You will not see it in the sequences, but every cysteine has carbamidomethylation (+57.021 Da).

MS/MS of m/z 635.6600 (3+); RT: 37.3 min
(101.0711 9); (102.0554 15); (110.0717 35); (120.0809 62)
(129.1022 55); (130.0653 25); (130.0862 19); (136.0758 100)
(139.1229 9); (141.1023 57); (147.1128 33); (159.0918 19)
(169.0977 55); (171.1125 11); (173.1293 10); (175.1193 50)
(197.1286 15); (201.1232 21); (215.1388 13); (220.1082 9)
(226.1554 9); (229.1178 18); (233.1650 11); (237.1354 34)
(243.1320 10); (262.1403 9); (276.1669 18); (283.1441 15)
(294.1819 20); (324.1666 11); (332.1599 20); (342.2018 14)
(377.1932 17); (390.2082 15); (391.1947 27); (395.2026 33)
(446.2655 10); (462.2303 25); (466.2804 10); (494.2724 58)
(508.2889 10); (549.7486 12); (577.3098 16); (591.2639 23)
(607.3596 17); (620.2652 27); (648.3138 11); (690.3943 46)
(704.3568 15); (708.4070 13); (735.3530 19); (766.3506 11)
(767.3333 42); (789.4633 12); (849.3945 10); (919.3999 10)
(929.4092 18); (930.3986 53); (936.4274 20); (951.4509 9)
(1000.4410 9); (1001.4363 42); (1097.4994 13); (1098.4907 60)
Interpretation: VHSAVITVPAYFNDSQ[+0.9840]R [medium, 70%] or VHSAVITVPAYFN[+0.9840]DSQR [very low, 20%]
The site of the modification is ambiguous.
Protein match: Heat shock-related 70 kDa protein 2 (HSPA2, P54652); Location: 140-156; Species: Homo sapiens; Precursor neutral mass: 1903.958 Da
Peak assignments, taking the likeliest candidate: y1 = 175.1193, y3 = 391.1947, y5 = 620.2652, y6 = 767.3333, y7 = 930.3986, y8 = 1001.4363, y9 = 1098.4907, y9^2 = 549.7486, b2 = 237.1354, b3 = 324.1666, b4 = 395.2026, b5 = 494.2724, b6 = 607.3596, b7 = 708.4070, b4-18 = 377.1932, b7-18 = 690.3943, b8-18 = 789.4633, a5 = 466.2804, internal-PA-28 = 141.1023, internal-PA = 169.0977, internal-AV = 171.1125, internal-TV-28 = 173.1293, internal-VP = 197.1286, internal-TV = 201.1232, internal-IT = 215.1388, internal-PAY = 332.1599, imm H = 110.0717, imm F = 120.0809, imm Y = 136.0758

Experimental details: Sample: Homo sapiens. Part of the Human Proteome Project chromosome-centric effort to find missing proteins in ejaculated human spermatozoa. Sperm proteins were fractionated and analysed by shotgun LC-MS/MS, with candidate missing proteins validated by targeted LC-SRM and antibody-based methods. Experimental condition: material: ejaculated spermatozoa. Peptides were produced with trypsin as the protease. Precursors were fragmented using HCD.